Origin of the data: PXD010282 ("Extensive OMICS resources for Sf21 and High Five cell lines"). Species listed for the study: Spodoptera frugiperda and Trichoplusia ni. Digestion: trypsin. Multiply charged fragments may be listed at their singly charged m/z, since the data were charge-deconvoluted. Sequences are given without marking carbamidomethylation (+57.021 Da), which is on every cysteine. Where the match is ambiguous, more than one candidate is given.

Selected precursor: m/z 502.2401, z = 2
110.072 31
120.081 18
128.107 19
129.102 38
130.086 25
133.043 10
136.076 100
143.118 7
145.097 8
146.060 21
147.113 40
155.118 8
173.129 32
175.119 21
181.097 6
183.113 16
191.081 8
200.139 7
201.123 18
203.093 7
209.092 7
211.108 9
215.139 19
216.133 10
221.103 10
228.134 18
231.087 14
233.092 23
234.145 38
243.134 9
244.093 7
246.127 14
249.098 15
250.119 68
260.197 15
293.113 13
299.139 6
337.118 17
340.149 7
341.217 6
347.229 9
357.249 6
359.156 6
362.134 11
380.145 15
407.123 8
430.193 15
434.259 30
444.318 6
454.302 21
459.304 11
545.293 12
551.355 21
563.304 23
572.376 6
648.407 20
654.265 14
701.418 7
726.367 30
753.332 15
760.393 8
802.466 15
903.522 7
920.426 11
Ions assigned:
- 129.102: y1-18
- 130.086: y1-17
- 136.076: imm. Y
- 147.113: y1
- 216.133: y2-18
- 234.145: y2
- 250.119: a2
- 347.229: y3
- 362.134: internal YES-18
- 380.145: internal YES
- 434.259: y4
- 545.293: y5-18
- 563.304: y5
- 726.367: y6
Leading candidate: NYYESLSK [almost certain]
Modified residues: none | Chemical formula: C45H66N10O16 | Monoisotopic mass: 1002.4658 Da | Mass error: -0.2 ppm | Intensity explained: 41% | Observed mass: 1002.466 Da | Order not fixed by the main ion series: N1-Y2